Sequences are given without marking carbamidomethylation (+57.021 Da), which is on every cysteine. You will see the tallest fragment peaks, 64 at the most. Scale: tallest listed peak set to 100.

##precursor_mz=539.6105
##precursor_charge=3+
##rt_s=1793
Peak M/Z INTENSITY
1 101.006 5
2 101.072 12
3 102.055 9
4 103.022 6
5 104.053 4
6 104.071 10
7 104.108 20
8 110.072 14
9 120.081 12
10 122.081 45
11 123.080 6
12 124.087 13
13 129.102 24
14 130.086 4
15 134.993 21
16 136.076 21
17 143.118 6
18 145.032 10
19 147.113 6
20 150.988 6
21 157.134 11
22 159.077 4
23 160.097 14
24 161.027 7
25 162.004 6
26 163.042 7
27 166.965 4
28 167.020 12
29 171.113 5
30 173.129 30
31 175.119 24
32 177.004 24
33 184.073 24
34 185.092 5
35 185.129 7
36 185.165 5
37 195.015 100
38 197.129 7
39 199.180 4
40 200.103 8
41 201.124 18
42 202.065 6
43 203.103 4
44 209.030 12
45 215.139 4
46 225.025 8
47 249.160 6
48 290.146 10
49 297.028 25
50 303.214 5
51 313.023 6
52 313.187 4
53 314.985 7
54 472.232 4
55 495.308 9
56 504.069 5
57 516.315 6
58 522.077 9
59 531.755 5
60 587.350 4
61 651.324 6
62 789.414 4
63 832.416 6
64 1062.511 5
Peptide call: IAQLETEGLEKDDR [good]
Intensity explained: 13%
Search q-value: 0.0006
Measured neutral mass: 1615.810 Da
Peak labels: 101.072 = Imm-Q; 102.055 = Imm-E; 157.134 = a2; 175.119 = y1; 185.129 = b2; 290.146 = y2; 313.187 = b3; 472.232 = y8-H2O 2+; 531.755 = y9 2+; 832.416 = y7; 1062.511 = y9

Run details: Sample organism: Macrostomum lignano. Conditions of this sample: strain: DV1. Digestion of the proteins employed trypsin. Note that the data were acquired on Q Exactive with HCD fragmentation.